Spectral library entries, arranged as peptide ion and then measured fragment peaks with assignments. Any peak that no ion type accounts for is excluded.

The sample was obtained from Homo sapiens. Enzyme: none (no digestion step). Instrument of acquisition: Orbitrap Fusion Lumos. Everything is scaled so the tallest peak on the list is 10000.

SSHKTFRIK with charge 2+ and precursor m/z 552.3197
{110.072, 256} [imm. H]; {129.102, 638} [y(1)-H2O]; {294.120, 168} [b(3)-H2O]; {312.131, 331} [b(3)]; {440.226, 184} [b(4)]; {563.368, 176} [y(4)]; {664.416, 1124} [y(5)]; {792.511, 1080} [y(6)]
{911.559, 127} [y(7)-H2O]; {929.573, 1591} [y(7)]; {957.527, 298} [b(8)]; {1016.602, 264} [y(8)]; {1103.634, 10000} [precursor]
Posterior probability: 99%

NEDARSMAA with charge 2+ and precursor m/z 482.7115
{102.055, 598} [imm. E]; {161.092, 1348} [y(2)]; {216.098, 1837} [a(2)]; {226.083, 864} [b(2)-H2O]; {244.093, 1322} [b(2)]; {337.150, 443} [b(6)²⁺]; {535.268, 552} [y(5)]; {606.305, 2722} [y(6)]
{673.291, 695} [b(6)]; {721.332, 10000} [y(7)]; {776.339, 642} [a(7)]; {787.307, 979} [b(7)-NH3]; {804.335, 2710} [b(7)]; {850.375, 1929} [y(8)]; {858.345, 709} [b(8)-NH3]; {875.371, 988} [b(8)]
Posterior probability: 99%

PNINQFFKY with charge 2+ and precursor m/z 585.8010
{101.072, 465} [imm. Q]; {120.081, 2998} [imm. F]; {136.076, 2142} [imm. Y]; {182.082, 1282} [y(1)]; {184.108, 571} [a(2)]; {212.104, 4155} [b(2)]; {243.110, 869} [internal NQ]; {276.172, 1372} [internal FK]
{310.177, 2922} [y(2)]; {325.188, 1365} [b(3)]; {356.194, 417} [internal INQ]; {390.179, 898} [internal NQF]; {422.205, 580} [b(4)-NH3]; {439.232, 972} [b(4)]; {457.247, 1205} [y(3)]; {550.265, 740} [b(5)-NH3]
{567.291, 2717} [b(5)]; {604.316, 1228} [y(4)]; {686.366, 545} [a(6)]; {697.334, 1197} [b(6)-NH3]; {714.361, 2241} [b(6)]; {829.386, 512} [y(6)-NH3]; {833.435, 587} [a(7)]; {844.403, 2052} [b(7)-NH3]
{846.419, 3486} [y(6)]; {861.430, 1816} [b(7)]; {959.503, 3887} [y(7)]; {1056.521, 716} [y(8)-NH3]; {1073.546, 6470} [y(8)]; {1170.598, 10000} [precursor]
Posterior probability: 99%

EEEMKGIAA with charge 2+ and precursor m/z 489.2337
{102.055, 1370} [a(1)]; {161.093, 5513} [y(2)]; {231.098, 3003} [a(2)]; {241.083, 3108} [b(2)-H2O]; {259.093, 1179} [b(2)]; {260.144, 619} [internal MK]; {299.209, 588} [internal KGI]; {370.126, 2637} [b(3)-H2O]
{370.246, 1796} [internal KGIA]; {388.137, 539} [b(3)]; {430.250, 520} [internal MKGI]; {446.208, 492} [internal EMKG]; {459.294, 2251} [y(5)]; {501.167, 999} [b(4)-H2O]; {590.335, 2500} [y(6)]; {629.262, 1030} [b(5)-H2O]
{686.284, 7856} [b(6)-H2O]; {701.367, 914} [y(7)-H2O]; {704.294, 1061} [b(6)]; {719.378, 4026} [y(7)]; {799.368, 10000} [b(7)-H2O]; {817.379, 1455} [b(7)]; {848.421, 758} [y(8)]; {870.406, 1957} [b(8)-H2O]
Posterior probability: 99%

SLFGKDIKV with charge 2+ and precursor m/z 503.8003
{118.087, 250} [y(1)]; {120.081, 1475} [imm. F]; {173.129, 5830} [a(2)]; {201.124, 2402} [b(2)]; {242.187, 536} [internal IK]; {246.182, 784} [y(2)]; {301.152, 166} [internal GKD]; {333.193, 191} [internal FGK]
{348.193, 238} [b(3)]; {359.267, 1232} [y(3)]; {394.738, 126} [y(7)-H2O²⁺]; {414.236, 398} [internal GKDI]; {448.221, 1017} [internal FGKD]; {474.294, 317} [y(4)]; {533.310, 523} [b(5)]; {602.390, 247} [y(5)]
{630.327, 312} [b(6)-H2O]; {648.338, 2893} [b(6)]; {659.411, 2339} [y(6)]; {733.427, 207} [a(7)]; {761.422, 1229} [b(7)]; {788.469, 214} [y(7)-H2O]; {789.452, 228} [y(7)-NH3]; {806.480, 10000} [y(7)]
{889.516, 573} [b(8)]; {919.564, 809} [y(8)]; {1006.597, 6382} [precursor]
Posterior probability: 99%